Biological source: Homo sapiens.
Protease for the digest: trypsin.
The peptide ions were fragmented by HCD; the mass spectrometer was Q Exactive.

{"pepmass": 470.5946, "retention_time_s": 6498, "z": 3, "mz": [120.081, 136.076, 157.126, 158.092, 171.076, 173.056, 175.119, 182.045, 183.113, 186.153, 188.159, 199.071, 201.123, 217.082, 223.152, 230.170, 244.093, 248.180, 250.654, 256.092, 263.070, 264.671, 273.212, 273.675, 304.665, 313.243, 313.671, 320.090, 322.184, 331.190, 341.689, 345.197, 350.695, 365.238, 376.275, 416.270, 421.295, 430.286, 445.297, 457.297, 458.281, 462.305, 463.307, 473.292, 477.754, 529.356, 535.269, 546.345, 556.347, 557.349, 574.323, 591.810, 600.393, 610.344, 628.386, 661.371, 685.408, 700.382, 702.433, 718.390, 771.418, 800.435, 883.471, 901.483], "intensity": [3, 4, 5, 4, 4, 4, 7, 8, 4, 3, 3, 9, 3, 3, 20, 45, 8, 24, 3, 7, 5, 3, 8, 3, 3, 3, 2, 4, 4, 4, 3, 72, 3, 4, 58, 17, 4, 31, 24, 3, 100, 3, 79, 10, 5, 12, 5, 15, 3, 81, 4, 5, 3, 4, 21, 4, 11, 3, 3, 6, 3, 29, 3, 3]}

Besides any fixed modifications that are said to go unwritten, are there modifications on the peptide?
The answer is yes: a TMT 6/10/11-plex tag on the N-terminus, oxidation on M7 and a TMT 6/10/11-plex tag on K9.

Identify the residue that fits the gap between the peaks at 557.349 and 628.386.
Difference 71.037, in line with alanine (A) (residue mass 71.037).

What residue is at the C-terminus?
Residue: lysine (K).

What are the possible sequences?
(+229.16)-DIVAGDM(+15.99)SK(+229.16) [99%]

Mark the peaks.
173.056 -> int GD; 223.152 -> y2-18^2+; 230.170 -> cleaved tag; 244.093 -> int AGD; 263.070 -> int DM(+15.99); 320.090 -> int GDM(+15.99); 345.197 -> b1; 376.275 -> y1; 430.286 -> a2; 445.297 -> y2-18; 458.281 -> b2; 463.307 -> y2; 529.356 -> a3; 546.345 -> y3-64; 557.349 -> b3; 600.393 -> a4; 610.344 -> y3; 628.386 -> b4; 661.371 -> y4-64; 685.408 -> b5; 718.390 -> y5-64; 800.435 -> b6; 883.471 -> b7-64

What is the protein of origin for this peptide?
Lymphocyte-specific protein 1 (LSP1, P33241), residues 285 to 293.

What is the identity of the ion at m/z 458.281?
The peak at m/z 458.281 is the ion b2, which here means the first 2 residues (DI), charge 1+.

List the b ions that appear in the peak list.
b1, b2, b3, b4, b5 and b6.

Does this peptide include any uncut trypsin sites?
Missed cleavages: none.